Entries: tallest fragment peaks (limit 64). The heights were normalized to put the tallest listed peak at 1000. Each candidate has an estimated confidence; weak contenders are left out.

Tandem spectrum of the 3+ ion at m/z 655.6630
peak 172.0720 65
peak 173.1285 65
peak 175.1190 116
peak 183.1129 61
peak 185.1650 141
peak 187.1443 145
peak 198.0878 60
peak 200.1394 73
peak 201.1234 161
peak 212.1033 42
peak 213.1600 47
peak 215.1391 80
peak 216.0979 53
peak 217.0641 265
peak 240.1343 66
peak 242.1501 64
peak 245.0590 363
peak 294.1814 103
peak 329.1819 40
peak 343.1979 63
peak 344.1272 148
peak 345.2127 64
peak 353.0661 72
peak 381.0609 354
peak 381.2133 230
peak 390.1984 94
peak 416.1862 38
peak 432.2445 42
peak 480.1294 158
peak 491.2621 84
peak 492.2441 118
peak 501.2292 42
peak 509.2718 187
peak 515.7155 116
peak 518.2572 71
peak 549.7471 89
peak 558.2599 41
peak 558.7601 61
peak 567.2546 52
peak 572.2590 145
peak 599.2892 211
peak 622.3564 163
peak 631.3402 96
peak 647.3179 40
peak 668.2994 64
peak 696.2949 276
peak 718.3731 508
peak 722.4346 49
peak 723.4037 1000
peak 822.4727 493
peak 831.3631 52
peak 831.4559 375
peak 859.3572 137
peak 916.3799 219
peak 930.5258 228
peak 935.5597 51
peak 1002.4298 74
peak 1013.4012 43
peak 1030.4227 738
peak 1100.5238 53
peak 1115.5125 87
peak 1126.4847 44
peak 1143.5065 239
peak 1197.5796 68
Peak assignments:
ion	m/z
y2	294.1814
y3	381.2133
y4	509.2718
y5	622.3564
y6	723.4037
y7	822.4727
y8	935.5597
b5	567.2546
b6	696.2949
b7	859.3572
b8	916.3799
b9	1030.4227
b9^2+	515.7155
b10	1143.5065
b10^2+	572.2590
y4-H2O	491.2621
y4-NH3	492.2441
b9-NH3	1013.4012
b10-NH3	1126.4847
a6	668.2994
a7	831.3631
a9	1002.4298
a10	1115.5125
internal GN	172.0720
internal VT-CO	173.1285
internal VT-H2O	183.1129
internal LV-CO	185.1650
internal TI-CO	187.1443
internal QS-H2O	198.0878
internal VT	201.1234
internal LV	213.1600
internal TI	215.1391
internal QS	216.0979
internal IQ	242.1501
internal IQS	329.1819
internal TIQ	343.1979
First choice: VDH(cam)TGEYGNLVTIQSFK
Probability: 0.60
Also possible: VD(cam)HTGEYGNLVTIQSFK (0.05)
Too few site-determining ions to place the modification firmly.

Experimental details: The sample originates from Homo sapiens. Conditions of this sample: material: purified recombinant MRN complex with ATM and DNA; strain: Expi293F (expression host); treatment: BS3 crosslinking with 80 bp dsDNA, ATP and ATM; extract: in-gel trypsin digest. Digestion of the proteins employed trypsin. The mass spectrometer used for acquisition was Orbitrap Exploris 480. Fragment m/z values are singly charged equivalents where a charge could be assigned, and as recorded otherwise.